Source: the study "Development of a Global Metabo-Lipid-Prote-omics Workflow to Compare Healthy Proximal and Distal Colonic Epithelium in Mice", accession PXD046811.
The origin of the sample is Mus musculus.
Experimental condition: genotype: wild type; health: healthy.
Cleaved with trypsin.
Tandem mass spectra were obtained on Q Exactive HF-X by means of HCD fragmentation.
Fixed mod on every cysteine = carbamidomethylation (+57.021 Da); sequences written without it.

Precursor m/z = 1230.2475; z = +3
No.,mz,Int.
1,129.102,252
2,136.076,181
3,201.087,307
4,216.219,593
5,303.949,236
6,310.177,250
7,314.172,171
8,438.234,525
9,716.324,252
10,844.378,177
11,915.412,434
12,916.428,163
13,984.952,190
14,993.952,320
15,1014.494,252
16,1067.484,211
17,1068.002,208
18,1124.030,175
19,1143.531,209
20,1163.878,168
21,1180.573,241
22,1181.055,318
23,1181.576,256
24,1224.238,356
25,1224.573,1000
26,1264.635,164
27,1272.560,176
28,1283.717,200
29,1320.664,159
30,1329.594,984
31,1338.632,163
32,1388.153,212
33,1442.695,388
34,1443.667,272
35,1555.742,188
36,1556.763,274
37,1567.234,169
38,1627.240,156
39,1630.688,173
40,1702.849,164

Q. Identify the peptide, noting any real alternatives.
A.
  EAINQGMDEELERDEKVFLLGEEVAQYDGAYK | 0.99

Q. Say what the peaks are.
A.
- 310.177: y2
- 438.234: y4
- 716.324: y6
- 844.378: y7
- 915.412: y8
- 1014.494: y9
- 1143.531: y10
- 1272.560: y11
- 1329.594: y12
- 1442.695: y13
- 1555.742: y14
- 1702.849: y15
- 1567.234: y27²⁺
- 201.087: b2
- 314.172: b3
- 1630.688: b14
- 993.952: b17²⁺
- 1067.484: b18²⁺
- 1124.030: b19²⁺
- 1180.573: b20²⁺
- 129.102: y1-H2O
- 984.952: b17-H2O²⁺
- 1224.238: precursor-H2O³⁺
- 1224.573: precursor-NH3³⁺
- 136.076: imm. Y

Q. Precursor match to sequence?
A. That is an error of -1.2 ppm, since the calculated m/z is 1230.2490.

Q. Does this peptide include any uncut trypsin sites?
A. 2 missed: after R13 and K16.